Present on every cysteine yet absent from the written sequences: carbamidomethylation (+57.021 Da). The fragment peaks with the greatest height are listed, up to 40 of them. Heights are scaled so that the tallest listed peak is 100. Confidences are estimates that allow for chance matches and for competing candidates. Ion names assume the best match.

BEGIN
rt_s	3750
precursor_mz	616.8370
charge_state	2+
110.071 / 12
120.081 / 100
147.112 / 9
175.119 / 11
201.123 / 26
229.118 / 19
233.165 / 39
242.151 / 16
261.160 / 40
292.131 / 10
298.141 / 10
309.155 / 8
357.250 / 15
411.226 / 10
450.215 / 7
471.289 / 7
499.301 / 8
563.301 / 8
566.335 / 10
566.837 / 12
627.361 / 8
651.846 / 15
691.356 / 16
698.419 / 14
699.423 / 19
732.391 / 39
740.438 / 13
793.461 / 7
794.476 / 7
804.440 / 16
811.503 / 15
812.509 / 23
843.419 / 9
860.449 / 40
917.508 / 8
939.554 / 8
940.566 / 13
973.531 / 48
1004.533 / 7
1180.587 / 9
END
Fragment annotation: 175.12 [y1], 201.12 [a2], 229.12 [b2], 298.14 [b3-H2O], 411.23 [b4-H2O], 450.22 [y3], 499.30 [y4-CH4SO], 563.30 [y4], 627.36 [y5-CH4SO], 691.36 [y5], 740.44 [y6-CH4SO], 804.44 [y6]
Call: DLSLLQIQM(ox)R
Match confidence: 99%
Alternative assignments: none
Mods: oxidation on M9
Formula: C52H93N15O17S
Calculated monoisotopic mass: 1231.6595 Da
Precursor error: -0.0 ppm
Share of listed intensity explained: 21%
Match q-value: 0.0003
Stretches of unproven order: D1-L2, S3-L4, Q8-M9

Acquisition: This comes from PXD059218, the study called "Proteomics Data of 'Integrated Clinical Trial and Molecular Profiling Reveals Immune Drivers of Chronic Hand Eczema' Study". Sample species: Homo sapiens. 4-mm lesional hand skin biopsies (or serum); trypsin digestion; label-free shotgun LC-MS/MS on an Orbitrap Exploris 480. The sample: material: skin. The peptides come from proteins digested with trypsin. Instrument: Orbitrap Exploris 480; fragmentation: HCD.